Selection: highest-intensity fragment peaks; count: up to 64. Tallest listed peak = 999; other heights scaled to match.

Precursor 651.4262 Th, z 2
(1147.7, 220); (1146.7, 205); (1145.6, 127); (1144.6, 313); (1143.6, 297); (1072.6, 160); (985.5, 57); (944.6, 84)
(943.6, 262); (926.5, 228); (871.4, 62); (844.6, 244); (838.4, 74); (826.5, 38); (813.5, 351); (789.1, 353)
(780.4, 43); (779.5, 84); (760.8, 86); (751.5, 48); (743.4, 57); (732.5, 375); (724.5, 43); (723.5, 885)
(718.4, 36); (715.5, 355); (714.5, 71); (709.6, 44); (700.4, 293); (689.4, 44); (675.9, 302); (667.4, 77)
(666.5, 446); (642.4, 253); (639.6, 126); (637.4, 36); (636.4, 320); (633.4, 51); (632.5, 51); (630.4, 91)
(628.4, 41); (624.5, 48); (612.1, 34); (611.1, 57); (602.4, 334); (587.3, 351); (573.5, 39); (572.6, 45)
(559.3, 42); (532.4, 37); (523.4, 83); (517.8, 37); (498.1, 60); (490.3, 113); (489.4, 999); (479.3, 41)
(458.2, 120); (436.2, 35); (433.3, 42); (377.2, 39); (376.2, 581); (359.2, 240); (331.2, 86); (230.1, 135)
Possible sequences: {"(+229.16)-EVELLLK(+229.16)": "98%"}
Chemical formula: C55[13C]8H110N10[15N]2O16; Theoretical neutral mass: 1300.8372 Da; Share of listed intensity explained: 46%; Bonds covered: 6 of 6; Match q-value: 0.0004; Protein match: Capping protein, Arp2/3 and myosin-I linker protein 2 (CARMIL2, Q6F5E8); Residues whose order the peaks leave open: none
Annotated peaks:
- a1, 331.2
- b1, 359.2
- y1, 376.2
- y1 M+1, 377.2
- b2, 458.2
- y2, 489.4
- y2 M+1, 490.3
- a3, 559.3
- b3, 587.3
- y3, 602.4
- precursor-H2O 2+, 642.4
- b4, 700.4
- y4, 715.5
- b5, 813.5
- y5-H2O, 826.5
- y5, 844.6
- b6, 926.5
- y6, 943.6
- y6 M+1, 944.6

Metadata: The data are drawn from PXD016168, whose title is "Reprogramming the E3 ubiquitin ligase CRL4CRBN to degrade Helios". The sample was sourced from Homo sapiens. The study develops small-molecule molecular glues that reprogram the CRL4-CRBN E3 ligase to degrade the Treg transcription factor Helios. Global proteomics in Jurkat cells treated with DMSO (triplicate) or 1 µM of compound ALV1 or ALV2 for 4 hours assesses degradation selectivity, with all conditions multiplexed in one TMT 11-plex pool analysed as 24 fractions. Experimental condition: run type: fraction series; strain: Jurkat; material: cells; health: T-cell acute lymphoblastic leukemia cell line; time: 4 hours; tmt channels: vehicle (DMSO) x3, ALV1 1 µM, ALV2 1 µM; fraction: 1. Cleaved with trypsin. Spectra were acquired by CID fragmentation; the instrument was Orbitrap Fusion Lumos. The fragment scans are low resolution (about ±0.5 m/z).